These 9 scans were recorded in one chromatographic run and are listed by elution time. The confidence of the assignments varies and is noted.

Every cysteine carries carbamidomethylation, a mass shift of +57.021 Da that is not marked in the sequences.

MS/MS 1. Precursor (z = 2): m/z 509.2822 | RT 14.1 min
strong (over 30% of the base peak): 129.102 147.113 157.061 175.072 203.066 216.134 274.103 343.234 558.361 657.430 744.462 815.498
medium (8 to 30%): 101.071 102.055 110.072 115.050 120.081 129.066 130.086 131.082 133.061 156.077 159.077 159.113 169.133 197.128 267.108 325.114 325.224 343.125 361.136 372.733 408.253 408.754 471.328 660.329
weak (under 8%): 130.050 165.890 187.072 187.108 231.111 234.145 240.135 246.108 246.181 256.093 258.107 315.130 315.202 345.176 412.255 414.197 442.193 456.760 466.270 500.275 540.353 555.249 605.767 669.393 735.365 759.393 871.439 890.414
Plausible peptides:
1) SDASVSKPVK, probability 99%
Fragment ions: b2+ at 203.066, y3+ at 343.234, y1-H2O+ at 129.102, y5+ at 558.361, y7+ at 744.462, a2+ at 175.072, y1+ at 147.113, y8+ at 815.498, y6+ at 657.430, int. SK at 216.134, b3+ at 274.103, y1-NH3+ at 130.086, b4-H2O+ at 343.125, int. AS at 159.077, b4+ at 361.136, int. AS-CO at 131.082, int. PV-CO at 169.133, y7++ at 372.733, int. PV at 197.128, int. SV-CO at 159.113, y8++ 13C at 408.754, y8++ at 408.253, y4+ at 471.328, y3-H2O+ at 325.224, int. SV at 187.108, int. DA at 187.072, b3-H2O+ at 256.093, y5-H2O+ at 540.353, precursor-H2O++ at 500.275, y2+ at 246.181, y9-H2O++ at 456.760, int. ASVS at 345.176, a3+ at 246.108, int. VSKP at 412.255, int. VSK at 315.202, b5-H2O+ at 442.193

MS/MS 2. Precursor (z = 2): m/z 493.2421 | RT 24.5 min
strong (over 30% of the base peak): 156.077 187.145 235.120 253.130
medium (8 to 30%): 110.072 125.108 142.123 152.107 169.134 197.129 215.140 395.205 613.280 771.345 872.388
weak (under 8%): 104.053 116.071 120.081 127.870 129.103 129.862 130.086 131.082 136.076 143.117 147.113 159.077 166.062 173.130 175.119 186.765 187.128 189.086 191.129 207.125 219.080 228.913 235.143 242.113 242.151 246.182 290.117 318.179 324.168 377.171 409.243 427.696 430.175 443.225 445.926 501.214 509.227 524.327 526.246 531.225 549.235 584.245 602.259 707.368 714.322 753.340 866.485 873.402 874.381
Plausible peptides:
1) LTGTSMAAPH, probability 99%
Fragment ions: y2+ at 253.130, y2-H2O+ at 235.120, y1+ at 156.077, a2+ at 187.145, immonium H at 110.072, b2+ at 215.140, y4+ at 395.205, y8+ at 771.345, y6+ at 613.280, b2-H2O+ at 197.129, y9+ at 872.388, y3+ at 324.168, y5+ at 526.246, int. TG at 159.077, y8-H2O++ at 377.171, int. SMA at 290.117, y7+ at 714.322, int. TG-CO at 131.082, y9-H2O++ at 427.696, y8-H2O+ at 753.340, int. SM at 219.080, int. TS at 189.086, immonium M at 104.053

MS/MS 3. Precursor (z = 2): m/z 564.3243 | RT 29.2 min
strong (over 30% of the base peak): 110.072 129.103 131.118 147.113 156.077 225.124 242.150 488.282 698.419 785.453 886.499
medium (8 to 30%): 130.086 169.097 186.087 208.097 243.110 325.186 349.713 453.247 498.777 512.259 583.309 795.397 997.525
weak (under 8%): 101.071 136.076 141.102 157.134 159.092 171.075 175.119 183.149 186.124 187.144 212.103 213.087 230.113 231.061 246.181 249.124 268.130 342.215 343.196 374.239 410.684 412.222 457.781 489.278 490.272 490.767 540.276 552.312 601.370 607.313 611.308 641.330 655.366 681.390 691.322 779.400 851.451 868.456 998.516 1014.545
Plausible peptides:
1) IQTSPINQVK, probability 99%
Fragment ions: y8+ at 886.499, y6+ at 698.419, b2+ at 242.150, y1-H2O+ at 129.103, y1+ at 147.113, b2-NH3+ at 225.124, y4+ at 488.282, y7+ at 785.453, int. PINQ at 453.247, y6++ at 349.713, y9-H2O++ at 498.777, y9-NH3+ at 997.525, y1-NH3+ at 130.086, b3-H2O+ at 325.186, int. NQ at 243.110, y3+ at 374.239, int. QT-H2O at 212.103, int. PINQV at 552.312, y2+ at 246.181, immonium Q at 101.071, y6-NH3+ at 681.390, b3+ at 343.196, b4-H2O+ at 412.222, int. QT at 230.113, y5+ at 601.370

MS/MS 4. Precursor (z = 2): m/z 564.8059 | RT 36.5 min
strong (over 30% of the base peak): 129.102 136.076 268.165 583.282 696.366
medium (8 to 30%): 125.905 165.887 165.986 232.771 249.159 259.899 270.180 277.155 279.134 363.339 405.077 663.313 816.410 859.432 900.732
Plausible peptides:
1) GVIYLPSHDK, probability 85%
2) something unlisted, probability 15%
Fragment ions: y5+ at 583.282, immonium Y at 136.076, y6+ at 696.366, a2+ at 129.102, int. IY-CO at 249.159, b3+ at 270.180, y7+ at 859.432, int. IY at 277.155

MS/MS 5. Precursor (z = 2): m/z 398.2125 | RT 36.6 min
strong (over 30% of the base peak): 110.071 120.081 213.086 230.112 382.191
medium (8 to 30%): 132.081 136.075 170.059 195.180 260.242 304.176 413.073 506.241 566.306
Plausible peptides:
1) MIHLAPN, probability 30%
2) something unlisted, probability 70%
Fragment ions: b3+ at 382.191, immonium H at 110.071, y2+ at 230.112, y2-NH3+ at 213.086, b5+ at 566.306

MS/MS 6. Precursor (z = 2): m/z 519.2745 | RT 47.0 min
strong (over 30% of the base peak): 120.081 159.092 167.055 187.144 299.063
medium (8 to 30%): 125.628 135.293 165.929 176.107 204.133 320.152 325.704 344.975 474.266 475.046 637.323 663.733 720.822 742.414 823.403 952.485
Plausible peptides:
1) ITWYNGVGK, probability 99%
Fragment ions: immonium W at 159.092, a2+ at 187.144, y2+ at 204.133, y6+ at 637.323, y7+ at 823.403, y5+ at 474.266

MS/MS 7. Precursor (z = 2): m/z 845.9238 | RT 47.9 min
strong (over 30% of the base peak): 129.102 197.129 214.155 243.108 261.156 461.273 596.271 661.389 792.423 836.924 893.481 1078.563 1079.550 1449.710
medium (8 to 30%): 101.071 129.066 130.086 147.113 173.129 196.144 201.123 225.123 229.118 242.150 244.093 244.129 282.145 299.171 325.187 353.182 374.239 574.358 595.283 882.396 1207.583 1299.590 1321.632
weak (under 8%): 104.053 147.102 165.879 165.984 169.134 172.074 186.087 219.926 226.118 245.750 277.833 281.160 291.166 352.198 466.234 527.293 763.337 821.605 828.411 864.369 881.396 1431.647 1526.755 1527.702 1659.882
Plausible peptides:
1) QIGANEGQTMSLSINK, probability 99%
Fragment ions: a2+ at 214.155, y2+ at 261.156, y14+ at 1449.710, y10+ at 1078.563, y4+ at 461.273, precursor-H2O++ at 836.924, y8+ at 893.481, y6+ at 661.389, b6-NH3+ at 596.271, int. GAN at 243.108, y1-H2O+ at 129.102, y7+ at 792.423, y12+ at 1321.632, int. GA at 129.066, int. NE at 244.093, b2+ at 242.150, y11+ at 1207.583, b2-NH3+ at 225.123, y1+ at 147.113, b3-NH3+ at 282.145, a1+ at 101.071, y2-NH3+ at 244.129, y3+ at 374.239, int. SL-CO at 173.129, int. SL at 201.123, y5+ at 574.358, b13-H2O+ at 1299.590, b4-NH3+ at 353.182, y1-NH3+ at 130.086, b9-NH3+ at 882.396, b3+ at 299.171, b6-H2O+ at 595.283, int. AN at 186.087, b4-H2O+ at 352.198, b3-H2O+ at 281.160, b9-H2O+ at 881.396, b15-NH3+ at 1527.702, immonium M at 104.053, b15-H2O+ at 1526.755, b5-H2O+ at 466.234

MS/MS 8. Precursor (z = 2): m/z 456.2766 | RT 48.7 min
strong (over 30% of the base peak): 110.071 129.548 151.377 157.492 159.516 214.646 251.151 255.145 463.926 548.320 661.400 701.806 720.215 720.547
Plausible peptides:
1) LHIYLPR, probability 55%
2) something unlisted, probability 45%
Fragment ions: y5+ at 661.400, b2+ at 251.151, y4+ at 548.320, y2-NH3+ at 255.145, immonium H at 110.071

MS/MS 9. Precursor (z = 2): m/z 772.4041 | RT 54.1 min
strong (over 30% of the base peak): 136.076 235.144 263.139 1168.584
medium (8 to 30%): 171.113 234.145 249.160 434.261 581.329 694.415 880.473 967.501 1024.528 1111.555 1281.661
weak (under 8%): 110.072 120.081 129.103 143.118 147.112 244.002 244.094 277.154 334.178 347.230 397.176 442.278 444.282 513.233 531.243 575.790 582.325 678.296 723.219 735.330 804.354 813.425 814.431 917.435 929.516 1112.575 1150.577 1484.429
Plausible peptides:
1) VYIGSGSGELFSISK, probability 99%
Fragment ions: a2+ at 235.144, immonium Y at 136.076, b2+ at 263.139, y12+ at 1168.584, y13+ at 1281.661, y4+ at 434.261, y10+ at 1024.528, y2+ at 234.145, int. YI-CO at 249.160, y5+ at 581.329, y11+ at 1111.555, y8+ at 880.473, y6+ at 694.415, y9+ at 967.501, int. IG at 171.113, y1-H2O+ at 129.103, y12-H2O+ at 1150.577, int. YI at 277.154, immonium F at 120.081, y3+ at 347.230, y1+ at 147.112, int. YIG at 334.178, y12-H2O++ at 575.790, int. IG-CO at 143.118

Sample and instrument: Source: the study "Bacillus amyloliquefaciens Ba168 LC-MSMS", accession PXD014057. Sample origin: Bacillus amyloliquefaciens. Shotgun proteomic profiling of the secreted proteins of the biocontrol strain Bacillus amyloliquefaciens Ba168 to identify antimicrobial proteins active against apple blue mold (Penicillium expansum). A single culture supernatant protein sample was analysed; no comparative groups. Culture supernatant proteins precipitated with ammonium sulfate, FASP digestion with trypsin, C18 desalting; nanoLC-MS/MS on C18 (60 min gradient) with Q Exactive, positive mode, data-dependent top10 HCD. Sample conditions: strain: Ba168 (CGMCC 6462); material: culture supernatant proteins; medium: inorganic nitrogen medium (glucose, ammonium sulfate); time: 72 h; extract: ammonium sulfate precipitate, tryptic digest. Digested with trypsin. Analysis was carried out on Q Exactive.